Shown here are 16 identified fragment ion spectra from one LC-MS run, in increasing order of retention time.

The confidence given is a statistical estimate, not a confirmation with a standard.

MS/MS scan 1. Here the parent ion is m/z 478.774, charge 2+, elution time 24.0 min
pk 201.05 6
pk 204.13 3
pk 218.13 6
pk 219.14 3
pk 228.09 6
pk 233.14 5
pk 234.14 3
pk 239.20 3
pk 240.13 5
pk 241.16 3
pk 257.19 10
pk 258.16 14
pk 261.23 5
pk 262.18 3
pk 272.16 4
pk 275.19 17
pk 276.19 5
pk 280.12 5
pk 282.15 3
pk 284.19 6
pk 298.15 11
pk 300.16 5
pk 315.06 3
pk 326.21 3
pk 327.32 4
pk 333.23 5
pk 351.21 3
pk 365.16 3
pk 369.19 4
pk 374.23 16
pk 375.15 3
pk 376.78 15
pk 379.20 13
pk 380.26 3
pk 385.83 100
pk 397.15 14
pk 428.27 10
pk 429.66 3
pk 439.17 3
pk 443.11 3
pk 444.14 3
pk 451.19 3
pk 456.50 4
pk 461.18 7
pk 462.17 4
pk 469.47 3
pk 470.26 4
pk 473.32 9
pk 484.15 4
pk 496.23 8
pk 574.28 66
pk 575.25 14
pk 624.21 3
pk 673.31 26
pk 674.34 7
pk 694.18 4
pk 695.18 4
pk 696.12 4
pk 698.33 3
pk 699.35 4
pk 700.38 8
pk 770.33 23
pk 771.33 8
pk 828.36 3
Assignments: y2+ +QK 275.19 | y3+ +V 374.23 | y4+ +V 473.32 | y5+ +T 574.28 | y6+ +V 673.31 | y7+ +P 770.33 | y7++ 385.83 | b3+ +ADP 284.19 | b5+ +VT 484.15 | y2-H2O+ 257.19 | y2-NH3+ 258.16 | y7-H2O++ 376.78 | b4-H2O+ 365.16 | y3+ isotope 375.15 | y5+ isotope 575.25 | y6+ isotope 674.34 | y7+ isotope 771.33
Possible sequences: {"ADPVTVVQK": "almost certain"}
Calculated monoisotopic mass: 955.5338 Da
Share of listed intensity explained: 60%
Precursor neutral mass: 955.533 Da

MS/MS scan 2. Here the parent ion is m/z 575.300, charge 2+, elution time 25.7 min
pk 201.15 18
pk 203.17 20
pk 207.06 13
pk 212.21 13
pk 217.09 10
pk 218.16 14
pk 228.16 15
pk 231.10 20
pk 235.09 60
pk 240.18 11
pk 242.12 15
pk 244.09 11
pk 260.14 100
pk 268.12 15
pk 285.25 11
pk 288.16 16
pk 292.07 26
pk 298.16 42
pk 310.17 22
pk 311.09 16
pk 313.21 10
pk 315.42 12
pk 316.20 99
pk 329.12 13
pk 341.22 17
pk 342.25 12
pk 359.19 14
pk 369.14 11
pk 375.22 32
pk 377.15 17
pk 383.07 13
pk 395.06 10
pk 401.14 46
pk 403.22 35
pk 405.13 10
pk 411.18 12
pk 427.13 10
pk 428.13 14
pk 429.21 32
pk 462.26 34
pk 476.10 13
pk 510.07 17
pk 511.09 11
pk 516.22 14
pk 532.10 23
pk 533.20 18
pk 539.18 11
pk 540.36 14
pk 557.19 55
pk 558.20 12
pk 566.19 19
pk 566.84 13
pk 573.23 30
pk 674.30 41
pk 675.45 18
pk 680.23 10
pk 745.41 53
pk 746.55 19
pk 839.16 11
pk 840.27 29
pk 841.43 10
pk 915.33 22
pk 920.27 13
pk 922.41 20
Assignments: y2+ +AK 218.16 | y4+ +GQ 403.22 | y5+ +I 516.22 | y6+ +G 573.23 | y7+ +T 674.30 | y8+ +A 745.41 | b2+ +M[Oxidation]S 235.09 | b3+ +G 292.07 | b4+ +L 405.13 | b5+ +A 476.10 | b2-H2O+ 217.09 | a2+ 207.06 | a4+ 377.15 | precursor-H2O++ 566.19 | y7+ isotope 675.45 | y8+ isotope 746.55
Possible sequences: {"M[Oxidation]SGLATGIGQAK": "almost certain"}
Calculated monoisotopic mass: 1148.5860 Da
Share of listed intensity explained: 28%
Precursor neutral mass: 1148.585 Da

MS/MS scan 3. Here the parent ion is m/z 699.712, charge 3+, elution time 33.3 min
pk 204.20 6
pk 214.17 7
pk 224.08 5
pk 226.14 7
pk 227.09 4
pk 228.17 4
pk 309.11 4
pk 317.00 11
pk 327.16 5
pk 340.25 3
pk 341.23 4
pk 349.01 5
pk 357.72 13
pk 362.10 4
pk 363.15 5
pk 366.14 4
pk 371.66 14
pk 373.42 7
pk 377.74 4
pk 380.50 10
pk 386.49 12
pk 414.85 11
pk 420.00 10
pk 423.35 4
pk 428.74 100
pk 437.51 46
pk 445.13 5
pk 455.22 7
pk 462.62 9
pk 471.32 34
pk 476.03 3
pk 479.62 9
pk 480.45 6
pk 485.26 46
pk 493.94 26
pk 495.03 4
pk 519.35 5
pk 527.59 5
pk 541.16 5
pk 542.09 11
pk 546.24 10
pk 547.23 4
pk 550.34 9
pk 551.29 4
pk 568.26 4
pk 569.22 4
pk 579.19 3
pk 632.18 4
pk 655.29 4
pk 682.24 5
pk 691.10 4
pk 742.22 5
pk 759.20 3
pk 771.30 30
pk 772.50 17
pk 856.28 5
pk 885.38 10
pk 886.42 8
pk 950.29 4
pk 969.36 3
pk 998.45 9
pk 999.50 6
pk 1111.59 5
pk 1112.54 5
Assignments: y3+ +LGK 317.00 | y4+ +Q 445.13 | y5+ +T 546.24 | y7+ +PQ 771.30 | y8+ +N 885.38 | y9+ +L 998.45 | y10+ +L 1111.59 | b6+ 759.20 | b6++ 380.50 | b7++ +N 437.51 | b8++ +I 493.94 | b9++ +L 550.34 | b2-H2O+ 224.08 | b3-NH3+ 362.10 | b6-NH3+ 742.22 | b7-NH3+ 856.28 | b8-NH3+ 969.36 | y7+ isotope 772.50 | y9+ isotope 999.50
Possible sequences: {"QLHENHNILLNPQTQLGK": "almost certain"}
Calculated monoisotopic mass: 2096.1127 Da
Share of listed intensity explained: 34%
Precursor neutral mass: 2096.114 Da

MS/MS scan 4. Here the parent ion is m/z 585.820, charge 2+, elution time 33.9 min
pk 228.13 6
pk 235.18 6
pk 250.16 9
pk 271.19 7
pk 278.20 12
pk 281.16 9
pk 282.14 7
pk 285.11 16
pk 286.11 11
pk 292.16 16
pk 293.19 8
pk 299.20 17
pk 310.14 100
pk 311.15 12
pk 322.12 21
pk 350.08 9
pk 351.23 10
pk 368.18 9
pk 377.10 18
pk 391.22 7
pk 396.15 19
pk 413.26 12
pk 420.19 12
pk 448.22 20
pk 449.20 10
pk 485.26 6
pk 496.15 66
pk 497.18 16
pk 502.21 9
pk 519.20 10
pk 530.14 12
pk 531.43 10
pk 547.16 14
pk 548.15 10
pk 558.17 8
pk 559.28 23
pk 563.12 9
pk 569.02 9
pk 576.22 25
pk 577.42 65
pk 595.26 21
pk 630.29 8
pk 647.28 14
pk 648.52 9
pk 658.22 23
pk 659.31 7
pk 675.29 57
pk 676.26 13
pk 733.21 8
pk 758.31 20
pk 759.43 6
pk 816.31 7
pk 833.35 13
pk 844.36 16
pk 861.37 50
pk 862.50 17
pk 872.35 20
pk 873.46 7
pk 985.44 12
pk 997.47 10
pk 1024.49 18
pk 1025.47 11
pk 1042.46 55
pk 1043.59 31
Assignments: y2+ +YK 310.14 | y3+ +W 496.15 | y4+ +V 595.26 | y5+ +Y 758.31 | y6+ +N 872.35 | y7+ +L 985.44 | y8+ +G 1042.46 | b3+ +KGL 299.20 | b4+ +N 413.26 | b5+ +Y 576.22 | b6+ +V 675.29 | b7+ +W 861.37 | b8+ +Y 1024.49 | y2-H2O+ 292.16 | b3-H2O+ 281.16 | b4-NH3+ 396.15 | b5-H2O+ 558.17 | b5-NH3+ 559.28 | b6-NH3+ 658.22 | b7-NH3+ 844.36 | a3+ 271.19 | a6+ 647.28 | a7+ 833.35 | y3+ isotope 497.18 | b6-NH3+ isotope 659.31 | b6+ isotope 676.26 | y5+ isotope 759.43 | b7+ isotope 862.50 | y6+ isotope 873.46 | y8+ isotope 1043.59
Possible sequences: {"KGLNYVWYK": "almost certain"}
Calculated monoisotopic mass: 1169.6233 Da
Share of listed intensity explained: 63%
Precursor neutral mass: 1169.625 Da

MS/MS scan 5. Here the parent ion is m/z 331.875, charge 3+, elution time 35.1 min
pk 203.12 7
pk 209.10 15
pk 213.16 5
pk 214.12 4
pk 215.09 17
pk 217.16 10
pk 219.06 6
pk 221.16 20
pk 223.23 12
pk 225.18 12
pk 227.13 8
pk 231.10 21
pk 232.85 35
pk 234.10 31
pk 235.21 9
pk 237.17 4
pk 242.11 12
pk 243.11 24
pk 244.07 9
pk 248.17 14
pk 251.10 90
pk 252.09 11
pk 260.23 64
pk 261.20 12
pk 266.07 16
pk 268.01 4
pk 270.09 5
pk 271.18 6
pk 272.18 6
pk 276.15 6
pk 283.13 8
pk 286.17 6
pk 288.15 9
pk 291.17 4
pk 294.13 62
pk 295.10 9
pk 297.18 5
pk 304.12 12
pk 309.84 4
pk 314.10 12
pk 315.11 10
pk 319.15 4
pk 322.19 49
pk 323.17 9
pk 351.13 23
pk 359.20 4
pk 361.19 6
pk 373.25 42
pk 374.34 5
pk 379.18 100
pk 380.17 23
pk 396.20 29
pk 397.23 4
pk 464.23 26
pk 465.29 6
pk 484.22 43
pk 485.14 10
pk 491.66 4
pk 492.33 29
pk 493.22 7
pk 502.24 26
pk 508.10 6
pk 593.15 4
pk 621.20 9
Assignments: y2+ +LK 260.23 | y3+ +L 373.25 | y4+ +E 502.24 | b2+ +IH 251.10 | b3+ +A 322.19 | b4+ +G 379.18 | b5+ +I 492.33 | b3-H2O+ 304.12 | b4-H2O+ 361.19 | a3+ 294.13 | y3+ isotope 374.34 | b4+ isotope 380.17 | b5+ isotope 493.22
Possible sequences: {"IHAGIELLK": "almost certain"}
Calculated monoisotopic mass: 992.6019 Da
Share of listed intensity explained: 47%
Precursor neutral mass: 992.603 Da

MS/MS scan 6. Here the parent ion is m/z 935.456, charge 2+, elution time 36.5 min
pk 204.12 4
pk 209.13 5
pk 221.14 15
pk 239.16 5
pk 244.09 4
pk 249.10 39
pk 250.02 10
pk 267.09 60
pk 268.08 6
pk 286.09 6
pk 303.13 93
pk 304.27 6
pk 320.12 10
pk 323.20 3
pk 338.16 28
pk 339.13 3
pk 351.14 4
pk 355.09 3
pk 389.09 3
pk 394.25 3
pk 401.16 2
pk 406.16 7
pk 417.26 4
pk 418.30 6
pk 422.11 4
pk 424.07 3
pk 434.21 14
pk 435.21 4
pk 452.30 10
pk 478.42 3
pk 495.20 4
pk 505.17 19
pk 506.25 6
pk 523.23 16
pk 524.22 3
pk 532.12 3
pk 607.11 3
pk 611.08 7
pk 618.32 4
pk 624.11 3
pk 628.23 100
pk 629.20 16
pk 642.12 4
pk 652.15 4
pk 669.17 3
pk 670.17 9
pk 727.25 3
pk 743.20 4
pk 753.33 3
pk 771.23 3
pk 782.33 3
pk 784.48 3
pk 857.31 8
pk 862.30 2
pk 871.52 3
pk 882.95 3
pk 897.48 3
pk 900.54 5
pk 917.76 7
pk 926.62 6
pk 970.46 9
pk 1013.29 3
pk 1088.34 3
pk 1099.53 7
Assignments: y2+ +GK 204.12 | y3+ +V 303.13 | y4+ +N 417.26 | y7+ +LHD 782.33 | y8+ +D 897.48 | b2+ +KD 244.09 | b5+ +MQD 618.32 | b11++ 670.17 | y3-NH3+ 286.09
Possible sequences: {"KDMQDELLDLHDNVGK": "almost certain"}
Calculated monoisotopic mass: 1868.8938 Da
Share of listed intensity explained: 20%
Precursor neutral mass: 1868.897 Da

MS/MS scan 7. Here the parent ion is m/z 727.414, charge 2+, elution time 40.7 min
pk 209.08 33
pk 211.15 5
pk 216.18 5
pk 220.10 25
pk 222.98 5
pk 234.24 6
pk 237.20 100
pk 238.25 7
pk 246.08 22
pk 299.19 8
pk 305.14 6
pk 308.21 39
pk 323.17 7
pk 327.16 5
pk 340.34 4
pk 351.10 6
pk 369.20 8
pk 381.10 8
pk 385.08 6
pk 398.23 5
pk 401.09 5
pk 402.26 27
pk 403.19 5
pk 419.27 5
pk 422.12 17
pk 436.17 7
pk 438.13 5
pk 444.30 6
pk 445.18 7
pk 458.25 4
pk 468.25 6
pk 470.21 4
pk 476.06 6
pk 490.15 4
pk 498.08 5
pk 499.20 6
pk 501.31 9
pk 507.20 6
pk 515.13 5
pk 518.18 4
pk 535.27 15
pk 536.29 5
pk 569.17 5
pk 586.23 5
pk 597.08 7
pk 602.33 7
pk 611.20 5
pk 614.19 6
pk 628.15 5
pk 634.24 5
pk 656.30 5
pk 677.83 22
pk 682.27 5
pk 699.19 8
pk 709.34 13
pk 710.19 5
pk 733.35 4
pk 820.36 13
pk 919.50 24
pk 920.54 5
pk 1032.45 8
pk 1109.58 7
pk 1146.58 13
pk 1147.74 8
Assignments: y2+ +VK 246.08 | y4+ +GV 402.26 | y5+ +V 501.31 | y6+ +T 602.33 | y7+ +M 733.35 | y8+ +S 820.36 | y9+ +V 919.50 | y10+ +I 1032.45 | y11+ +N 1146.58 | y13++ +HA 677.83 | b2+ +VH 237.20 | b3+ +A 308.21 | b4+ +N 422.12 | b5+ +I 535.27 | b6+ +V 634.24 | b11+ 1109.58 | y3-H2O+ 327.16 | b2-NH3+ 220.10 | b5-NH3+ 518.18 | a2+ 209.08 | a5+ 507.20 | y4+ isotope 403.19 | b5+ isotope 536.29 | y9+ isotope 920.54 | y11+ isotope 1147.74
Possible sequences: {"VHANIVSMTVGVVK": "almost certain"}
Calculated monoisotopic mass: 1452.8123 Da
Share of listed intensity explained: 65%
Precursor neutral mass: 1452.813 Da

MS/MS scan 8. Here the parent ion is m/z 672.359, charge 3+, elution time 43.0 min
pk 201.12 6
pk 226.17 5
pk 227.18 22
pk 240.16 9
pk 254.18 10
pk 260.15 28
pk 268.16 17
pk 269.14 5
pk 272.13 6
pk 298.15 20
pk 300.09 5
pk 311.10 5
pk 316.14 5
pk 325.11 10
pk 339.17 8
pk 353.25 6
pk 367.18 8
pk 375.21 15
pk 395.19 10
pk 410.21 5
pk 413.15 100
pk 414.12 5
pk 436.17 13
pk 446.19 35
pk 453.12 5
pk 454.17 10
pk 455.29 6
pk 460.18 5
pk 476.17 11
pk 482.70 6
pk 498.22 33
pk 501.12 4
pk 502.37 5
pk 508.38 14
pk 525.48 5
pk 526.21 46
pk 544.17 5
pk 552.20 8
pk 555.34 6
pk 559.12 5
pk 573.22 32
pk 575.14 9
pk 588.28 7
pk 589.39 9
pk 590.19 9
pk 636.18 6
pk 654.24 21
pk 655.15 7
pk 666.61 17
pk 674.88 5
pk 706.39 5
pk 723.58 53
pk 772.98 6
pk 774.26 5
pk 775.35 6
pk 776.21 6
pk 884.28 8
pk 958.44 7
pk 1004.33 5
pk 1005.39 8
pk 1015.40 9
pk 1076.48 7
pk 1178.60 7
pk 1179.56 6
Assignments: y8+ 958.44 | y9+ +G 1015.40 | y9++ 508.38 | y10+ +Y 1178.60 | y10++ 590.19 | y12++ +GI 674.88 | y13++ +P 723.58 | y14++ +V 772.98 | y2-NH3+ 201.12 | b3-NH3+ 240.16 | b4-NH3+ 353.25 | b5-NH3+ 454.17 | b8-H2O+ 706.39 | y10+ isotope 1179.56
Possible sequences: {"QAGLTVPGIYGPAKEEWAK": "highly likely"}
Calculated monoisotopic mass: 2014.0524 Da
Share of listed intensity explained: 19%
Precursor neutral mass: 2014.055 Da

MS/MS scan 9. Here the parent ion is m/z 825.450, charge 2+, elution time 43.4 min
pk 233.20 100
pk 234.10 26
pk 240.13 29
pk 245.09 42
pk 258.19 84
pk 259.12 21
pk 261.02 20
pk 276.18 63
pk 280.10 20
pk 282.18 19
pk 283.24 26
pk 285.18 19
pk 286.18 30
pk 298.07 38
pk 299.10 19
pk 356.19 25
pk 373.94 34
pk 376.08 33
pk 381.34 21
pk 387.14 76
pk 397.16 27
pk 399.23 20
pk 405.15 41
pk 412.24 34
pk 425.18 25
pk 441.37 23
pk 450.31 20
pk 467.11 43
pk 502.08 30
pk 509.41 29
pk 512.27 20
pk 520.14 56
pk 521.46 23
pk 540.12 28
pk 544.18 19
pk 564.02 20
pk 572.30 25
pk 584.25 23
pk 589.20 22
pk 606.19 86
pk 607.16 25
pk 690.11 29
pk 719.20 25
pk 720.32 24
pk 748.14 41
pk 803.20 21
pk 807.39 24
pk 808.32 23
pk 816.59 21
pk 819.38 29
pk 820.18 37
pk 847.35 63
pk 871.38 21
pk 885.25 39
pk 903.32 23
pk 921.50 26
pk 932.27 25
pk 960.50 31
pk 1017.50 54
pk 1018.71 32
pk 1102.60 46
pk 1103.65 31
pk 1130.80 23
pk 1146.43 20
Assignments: y2+ +EK 276.18 | y3+ +E 405.15 | y4+ +D 520.14 | y6+ +GI 690.11 | y7+ +L 803.20 | b3+ +FYR 467.11 | b7+ 847.35 | b8+ +L 960.50 | b9+ +G 1017.50 | b9++ 509.41 | a7+ 819.38 | precursor-H2O++ 816.59
Possible sequences: {"FYRPAIVLGIDEEK": "almost certain"}
Calculated monoisotopic mass: 1648.8825 Da
Share of listed intensity explained: 23%
Precursor neutral mass: 1648.885 Da

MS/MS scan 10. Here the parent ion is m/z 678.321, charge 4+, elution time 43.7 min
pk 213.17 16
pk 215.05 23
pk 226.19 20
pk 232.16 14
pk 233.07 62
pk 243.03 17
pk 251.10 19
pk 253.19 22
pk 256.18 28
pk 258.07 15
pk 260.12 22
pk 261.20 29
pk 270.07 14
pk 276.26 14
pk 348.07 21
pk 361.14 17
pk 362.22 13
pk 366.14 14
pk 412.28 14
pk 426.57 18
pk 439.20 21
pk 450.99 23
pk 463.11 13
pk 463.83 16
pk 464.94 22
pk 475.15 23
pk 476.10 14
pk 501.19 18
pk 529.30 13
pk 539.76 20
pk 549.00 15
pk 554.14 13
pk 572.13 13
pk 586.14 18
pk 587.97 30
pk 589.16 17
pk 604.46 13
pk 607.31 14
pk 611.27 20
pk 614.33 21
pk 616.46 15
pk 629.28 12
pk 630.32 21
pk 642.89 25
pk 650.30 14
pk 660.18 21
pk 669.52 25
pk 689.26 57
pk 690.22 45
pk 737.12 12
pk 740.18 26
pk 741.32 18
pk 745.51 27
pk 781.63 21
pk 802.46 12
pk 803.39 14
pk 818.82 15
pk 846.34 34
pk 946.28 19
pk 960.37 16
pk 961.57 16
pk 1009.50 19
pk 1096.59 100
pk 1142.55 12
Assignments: y2+ +EK 276.26 | y3+ +Y 439.20 | y4+ +D 554.14 | y5+ +W 740.18 | y14++ 960.37 | b3+ +AAL 256.18 | b9++ 464.94
Possible sequences: {"AALLHDIGHYEWYTDGKWDYEK": "almost certain"}
Calculated monoisotopic mass: 2709.2500 Da
Share of listed intensity explained: 10%
Precursor neutral mass: 2709.255 Da

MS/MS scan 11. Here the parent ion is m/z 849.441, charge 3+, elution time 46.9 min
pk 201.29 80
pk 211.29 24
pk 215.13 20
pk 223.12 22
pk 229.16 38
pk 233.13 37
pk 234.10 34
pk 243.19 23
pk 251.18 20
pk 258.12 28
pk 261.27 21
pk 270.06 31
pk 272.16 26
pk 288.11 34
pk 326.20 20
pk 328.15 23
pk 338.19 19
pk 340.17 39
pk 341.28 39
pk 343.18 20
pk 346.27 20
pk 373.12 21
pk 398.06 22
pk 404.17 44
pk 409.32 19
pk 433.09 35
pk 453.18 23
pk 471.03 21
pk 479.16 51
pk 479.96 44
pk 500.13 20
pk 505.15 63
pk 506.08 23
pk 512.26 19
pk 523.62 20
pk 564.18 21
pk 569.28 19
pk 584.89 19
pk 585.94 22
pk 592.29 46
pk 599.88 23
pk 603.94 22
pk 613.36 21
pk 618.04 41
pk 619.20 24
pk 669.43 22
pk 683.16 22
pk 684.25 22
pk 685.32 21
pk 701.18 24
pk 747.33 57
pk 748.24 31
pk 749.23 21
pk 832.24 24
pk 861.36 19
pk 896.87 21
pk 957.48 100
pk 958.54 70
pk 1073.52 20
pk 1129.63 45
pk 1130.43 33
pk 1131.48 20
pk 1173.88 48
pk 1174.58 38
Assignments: y4+ 404.17 | y5+ +T 505.15 | y6+ +I 618.04 | y7+ +E 747.33 | y9+ +PI 957.48 | y11+ +GD 1129.63 | y23++ 1173.88 | b3+ +TVS 288.11 | b5+ +YI 564.18 | b3-H2O+ 270.06 | y5+ isotope 506.08 | y7+ isotope 748.24 | y9+ isotope 958.54
Possible sequences: {"TVSYIEAHGTGTSLGDPIEITGLSK": "highly likely"}
Calculated monoisotopic mass: 2545.2912 Da
Share of listed intensity explained: 31%
Precursor neutral mass: 2545.301 Da

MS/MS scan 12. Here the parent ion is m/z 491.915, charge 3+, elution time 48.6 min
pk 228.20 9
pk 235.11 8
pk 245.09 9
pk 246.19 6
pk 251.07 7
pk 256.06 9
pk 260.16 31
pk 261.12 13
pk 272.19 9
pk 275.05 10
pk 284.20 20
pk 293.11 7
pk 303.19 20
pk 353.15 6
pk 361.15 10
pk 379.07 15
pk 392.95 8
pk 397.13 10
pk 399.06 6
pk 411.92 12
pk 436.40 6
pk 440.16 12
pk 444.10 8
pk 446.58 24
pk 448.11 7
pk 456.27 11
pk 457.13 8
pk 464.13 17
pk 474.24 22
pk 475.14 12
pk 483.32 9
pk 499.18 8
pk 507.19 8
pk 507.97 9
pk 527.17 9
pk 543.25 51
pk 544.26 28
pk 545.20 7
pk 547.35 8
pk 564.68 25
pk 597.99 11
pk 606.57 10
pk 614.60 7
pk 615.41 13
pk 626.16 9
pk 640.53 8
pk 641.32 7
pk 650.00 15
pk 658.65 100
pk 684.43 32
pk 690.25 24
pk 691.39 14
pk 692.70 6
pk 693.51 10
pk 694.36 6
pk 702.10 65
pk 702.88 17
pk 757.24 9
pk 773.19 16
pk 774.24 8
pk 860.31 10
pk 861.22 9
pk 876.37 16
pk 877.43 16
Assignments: y2+ +LK 260.16 | y4+ +PW 543.25 | y4++ 272.19 | y5+ +F 690.25 | y6+ +W 876.37 | y7++ +H 507.19 | y8++ +N 564.68 | y9++ +T 614.60 | y10++ +S 658.65 | y11++ +S 702.10 | b7++ 392.95 | b5-NH3+ 444.10 | y5+ isotope 691.39
Possible sequences: {"ASSTNHWFPWLK": "almost certain"}
Calculated monoisotopic mass: 1472.7201 Da
Share of listed intensity explained: 38%
Precursor neutral mass: 1472.723 Da

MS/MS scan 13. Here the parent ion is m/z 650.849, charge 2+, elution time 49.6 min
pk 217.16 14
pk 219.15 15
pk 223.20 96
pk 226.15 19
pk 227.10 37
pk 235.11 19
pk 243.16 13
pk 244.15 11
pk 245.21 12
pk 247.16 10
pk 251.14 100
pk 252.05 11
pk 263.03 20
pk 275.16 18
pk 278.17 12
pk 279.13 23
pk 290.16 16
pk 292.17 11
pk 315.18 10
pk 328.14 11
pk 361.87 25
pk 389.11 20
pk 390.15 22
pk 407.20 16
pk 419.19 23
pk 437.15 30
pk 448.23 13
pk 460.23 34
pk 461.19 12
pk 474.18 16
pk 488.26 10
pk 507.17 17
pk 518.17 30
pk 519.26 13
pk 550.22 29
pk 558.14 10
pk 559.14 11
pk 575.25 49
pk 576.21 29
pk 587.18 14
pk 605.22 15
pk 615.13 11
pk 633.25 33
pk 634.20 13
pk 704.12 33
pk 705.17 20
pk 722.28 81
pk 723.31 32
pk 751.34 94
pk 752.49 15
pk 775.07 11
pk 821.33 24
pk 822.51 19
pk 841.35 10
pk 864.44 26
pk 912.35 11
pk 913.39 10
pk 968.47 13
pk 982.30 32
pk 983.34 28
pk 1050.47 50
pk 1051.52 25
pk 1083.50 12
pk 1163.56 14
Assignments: y2+ +MK 278.17 | y4+ +TQ 507.17 | y6+ +PF 751.34 | y7+ +L 864.44 | y8+ +W 1050.47 | y9+ +L 1163.56 | b2+ +HL 251.14 | b3+ +W 437.15 | b4+ +L 550.22 | y3-NH3+ 389.11 | b3-H2O+ 419.19 | a2+ 223.20 | y6+ isotope 752.49 | y8+ isotope 1051.52
Possible sequences: {"HLWLPFTQMK": "almost certain"}
Calculated monoisotopic mass: 1299.6798 Da
Share of listed intensity explained: 36%
Precursor neutral mass: 1299.683 Da

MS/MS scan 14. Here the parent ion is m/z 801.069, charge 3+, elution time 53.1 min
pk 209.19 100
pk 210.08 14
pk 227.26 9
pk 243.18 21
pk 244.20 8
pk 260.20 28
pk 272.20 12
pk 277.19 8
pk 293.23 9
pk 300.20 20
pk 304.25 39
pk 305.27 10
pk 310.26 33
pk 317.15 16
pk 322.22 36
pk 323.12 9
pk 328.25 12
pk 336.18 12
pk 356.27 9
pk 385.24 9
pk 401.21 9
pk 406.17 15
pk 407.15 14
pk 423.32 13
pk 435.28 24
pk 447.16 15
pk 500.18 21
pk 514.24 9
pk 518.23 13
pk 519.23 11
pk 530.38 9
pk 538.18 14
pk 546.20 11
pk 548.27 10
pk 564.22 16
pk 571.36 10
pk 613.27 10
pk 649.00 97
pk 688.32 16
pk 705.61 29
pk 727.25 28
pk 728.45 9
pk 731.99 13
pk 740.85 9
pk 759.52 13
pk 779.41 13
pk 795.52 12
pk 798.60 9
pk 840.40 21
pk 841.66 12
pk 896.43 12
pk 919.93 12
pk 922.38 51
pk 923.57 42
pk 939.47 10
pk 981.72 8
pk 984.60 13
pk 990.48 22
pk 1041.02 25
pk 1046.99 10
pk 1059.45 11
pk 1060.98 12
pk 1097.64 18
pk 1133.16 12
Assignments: y2+ +YK 310.26 | y3+ +I 423.32 | y4+ +D 538.18 | y8+ 922.38 | y9+ +H 1059.45 | y9++ 530.38 | b2+ +HA 209.19 | b3+ +I 322.22 | b4+ +L 435.28 | b5+ +E 564.22 | b6+ +Y 727.25 | b7+ +L 840.40 | b8+ +V 939.47 | y3-NH3+ 406.17 | b3-H2O+ 304.25 | b5-H2O+ 546.20
Possible sequences: {"HAILEYLVNSMAHPTADDIYK": "almost certain"}
Calculated monoisotopic mass: 2400.1784 Da
Share of listed intensity explained: 36%
Precursor neutral mass: 2400.185 Da

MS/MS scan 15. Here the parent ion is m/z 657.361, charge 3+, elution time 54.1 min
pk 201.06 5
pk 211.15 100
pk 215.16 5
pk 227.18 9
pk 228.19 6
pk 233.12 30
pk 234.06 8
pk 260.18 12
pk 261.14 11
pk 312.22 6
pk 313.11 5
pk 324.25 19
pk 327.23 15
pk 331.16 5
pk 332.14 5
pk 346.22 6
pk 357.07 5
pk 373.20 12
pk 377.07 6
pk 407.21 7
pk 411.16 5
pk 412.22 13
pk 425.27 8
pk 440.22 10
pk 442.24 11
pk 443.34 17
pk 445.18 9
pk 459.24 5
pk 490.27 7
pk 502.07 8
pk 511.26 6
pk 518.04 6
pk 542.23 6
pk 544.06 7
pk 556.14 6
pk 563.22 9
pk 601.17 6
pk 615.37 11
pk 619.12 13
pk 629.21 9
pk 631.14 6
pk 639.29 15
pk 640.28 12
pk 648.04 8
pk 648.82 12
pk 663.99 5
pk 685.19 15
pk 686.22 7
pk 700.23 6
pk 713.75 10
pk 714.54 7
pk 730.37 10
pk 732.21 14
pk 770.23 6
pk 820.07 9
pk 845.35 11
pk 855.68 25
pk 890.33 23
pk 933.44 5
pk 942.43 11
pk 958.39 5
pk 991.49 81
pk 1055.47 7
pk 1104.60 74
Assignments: y8+ 933.44 | y12++ 713.75 | y14++ +VL 820.07 | y15++ +A 855.68 | b3+ +FIA 332.14 | y3-NH3+ 331.16 | y4-H2O+ 459.24 | a2+ 233.12
Possible sequences: {"FIAVLNEHILTELENSK": "highly likely"}
Calculated monoisotopic mass: 1969.0520 Da
Share of listed intensity explained: 11%
Precursor neutral mass: 1969.061 Da

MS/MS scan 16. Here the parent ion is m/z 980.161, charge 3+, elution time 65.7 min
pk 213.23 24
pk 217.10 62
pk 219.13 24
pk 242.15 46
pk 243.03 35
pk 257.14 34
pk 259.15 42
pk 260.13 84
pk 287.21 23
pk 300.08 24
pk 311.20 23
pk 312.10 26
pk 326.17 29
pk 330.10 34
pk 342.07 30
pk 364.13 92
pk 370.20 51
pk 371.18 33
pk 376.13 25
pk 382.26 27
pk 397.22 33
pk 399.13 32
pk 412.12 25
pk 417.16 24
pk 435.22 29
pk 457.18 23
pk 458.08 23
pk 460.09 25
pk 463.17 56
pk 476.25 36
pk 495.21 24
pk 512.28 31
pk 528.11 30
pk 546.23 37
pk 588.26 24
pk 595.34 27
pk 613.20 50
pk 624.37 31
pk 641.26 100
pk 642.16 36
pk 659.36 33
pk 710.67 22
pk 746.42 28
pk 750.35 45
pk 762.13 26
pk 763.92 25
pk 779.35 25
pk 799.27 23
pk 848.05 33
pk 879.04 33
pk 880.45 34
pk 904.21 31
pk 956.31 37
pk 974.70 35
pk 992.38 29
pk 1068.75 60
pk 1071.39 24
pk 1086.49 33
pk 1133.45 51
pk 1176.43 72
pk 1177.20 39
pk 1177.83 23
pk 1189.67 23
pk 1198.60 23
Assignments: y2+ +LK 260.13 | y4+ +TD 476.25 | y5+ +H 613.20 | y6+ +H 750.35 | y13+++ 512.28 | y21++ 1176.43 | b3+ +IGA 242.15 | b4+ +Q 370.20 | b5+ +S 457.18 | b6+ +M 588.26 | b11+ 1133.45 | b13++ +IA 659.36 | y5-H2O+ 595.34 | a10+ or y8+ 992.38
Possible sequences: {"IGAQSMSESEIIASMLGQLIEHHTDLK": "highly likely"}
Calculated monoisotopic mass: 2937.4576 Da
Share of listed intensity explained: 26%
Precursor neutral mass: 2937.461 Da

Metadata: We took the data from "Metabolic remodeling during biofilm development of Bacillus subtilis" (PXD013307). Sample organism: Bacillus subtilis subsp. subtilis NCIB 3610 = ATCC 6051 = DSM 10. Conditions of this sample: strain: NCIB 3610; material: pellicle biofilm cells; time: 32 h. enzyme=trypsin. Tandem mass spectra were obtained by HCD. Low-resolution MS/MS; allow 0.5 m/z on fragment masses.